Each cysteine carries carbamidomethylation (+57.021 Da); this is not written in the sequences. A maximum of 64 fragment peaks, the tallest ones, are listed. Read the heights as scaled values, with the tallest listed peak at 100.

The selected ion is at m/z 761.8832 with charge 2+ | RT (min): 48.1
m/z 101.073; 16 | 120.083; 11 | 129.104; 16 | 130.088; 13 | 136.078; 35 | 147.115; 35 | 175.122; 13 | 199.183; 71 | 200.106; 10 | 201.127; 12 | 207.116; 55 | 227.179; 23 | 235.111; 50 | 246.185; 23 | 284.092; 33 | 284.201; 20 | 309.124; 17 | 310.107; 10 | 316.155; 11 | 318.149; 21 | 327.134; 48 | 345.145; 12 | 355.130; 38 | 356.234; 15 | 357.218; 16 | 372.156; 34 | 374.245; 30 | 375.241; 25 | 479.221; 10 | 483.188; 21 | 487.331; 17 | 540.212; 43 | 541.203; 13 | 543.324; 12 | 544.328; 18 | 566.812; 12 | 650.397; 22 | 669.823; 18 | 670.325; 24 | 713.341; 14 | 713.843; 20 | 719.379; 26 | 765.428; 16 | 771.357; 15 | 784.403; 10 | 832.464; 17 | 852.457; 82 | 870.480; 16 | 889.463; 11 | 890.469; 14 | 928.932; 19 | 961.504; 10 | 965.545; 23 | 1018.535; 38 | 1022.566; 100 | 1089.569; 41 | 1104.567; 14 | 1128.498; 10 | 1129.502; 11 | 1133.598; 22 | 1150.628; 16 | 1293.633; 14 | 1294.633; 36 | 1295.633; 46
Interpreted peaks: 147.12 = y1, 246.19 = y2, 374.25 = y3, 487.33 = y4, 650.40 = y5, 765.43 = y6, 852.46 = y7, 965.55 = y8, 1022.57 = y9, 1150.63 = y10, 129.10 = y1-H2O, 130.09 = y1-NH3, 356.23 = y3-H2O, 357.22 = y3-NH3, 1133.60 = y10-NH3, 566.81 = y10-H2O++, 284.09 = b3-H2O, 355.13 = b4-H2O, 483.19 = b5-H2O, 540.21 = b6-H2O, 541.20 = b6-NH3, 316.16 = internal LSD, 372.16 = internal N(deam)GAQ, 479.22 = internal LSDY, 101.07 = imm(Q), 136.08 = imm(Y)
Candidate: EN(deam)GAQGLSDYIQVK
Est. probability: 98%
PTMs: deamidation on N2; Error: +13.6 ppm; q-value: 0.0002; Measured neutral mass: 1521.752 Da

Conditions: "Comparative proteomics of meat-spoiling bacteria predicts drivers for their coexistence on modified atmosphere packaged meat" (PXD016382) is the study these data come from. Sample details: material: bacterial cells; medium: meat simulation medium; time: exponential growth phase. Protease used: trypsin. Precursors were fragmented using HCD; instrument: Q Exactive HF-X.